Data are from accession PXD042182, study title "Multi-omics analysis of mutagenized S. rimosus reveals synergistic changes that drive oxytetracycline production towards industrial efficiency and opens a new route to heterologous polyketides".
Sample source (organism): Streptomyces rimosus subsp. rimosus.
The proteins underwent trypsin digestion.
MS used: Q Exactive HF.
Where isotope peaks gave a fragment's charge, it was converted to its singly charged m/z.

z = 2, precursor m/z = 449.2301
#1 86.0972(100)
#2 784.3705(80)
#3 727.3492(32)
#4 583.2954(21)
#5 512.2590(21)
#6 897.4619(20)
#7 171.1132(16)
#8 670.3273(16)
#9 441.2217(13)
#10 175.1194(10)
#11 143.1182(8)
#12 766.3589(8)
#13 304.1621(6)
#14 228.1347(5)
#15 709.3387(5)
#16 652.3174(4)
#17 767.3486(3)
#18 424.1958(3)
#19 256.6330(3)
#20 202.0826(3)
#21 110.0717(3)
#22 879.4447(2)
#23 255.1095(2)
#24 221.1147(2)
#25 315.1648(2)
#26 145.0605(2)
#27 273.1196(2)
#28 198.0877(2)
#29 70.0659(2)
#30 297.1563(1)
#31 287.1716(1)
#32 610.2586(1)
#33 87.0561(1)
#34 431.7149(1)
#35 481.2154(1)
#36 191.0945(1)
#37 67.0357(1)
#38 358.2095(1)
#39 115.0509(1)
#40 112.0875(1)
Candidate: LGGSAAHER
Match probability: 99%
Formula: C36H60N14O13; Monoisotopic mass: 896.4464 Da; Precursor mass error: -0.9 ppm; Cleavages seen: 8 of 8; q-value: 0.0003; Observed mass: 896.446 Da
Peak identities: L/I immonium (86.10); int GG-CO (87.06); H immonium (110.07); R-NH3 immonium (112.09); int GG (115.05); a2 (143.12); int GS (145.06); b2 (171.11); y1 (175.12); int GGS (202.08); b3 (228.13); y4++ (256.63); int GGSA (273.12); a4 (287.17); b4-H2O (297.16); y2 (304.16); b4 (315.16); y3-NH3 (424.20); y3 (441.22); y4 (512.26); y5 (583.30); y6-H2O (652.32); y6 (670.33); y7-H2O (709.34); y7 (727.35); y8-H2O (766.36); y8-NH3 (767.35); y8 (784.37)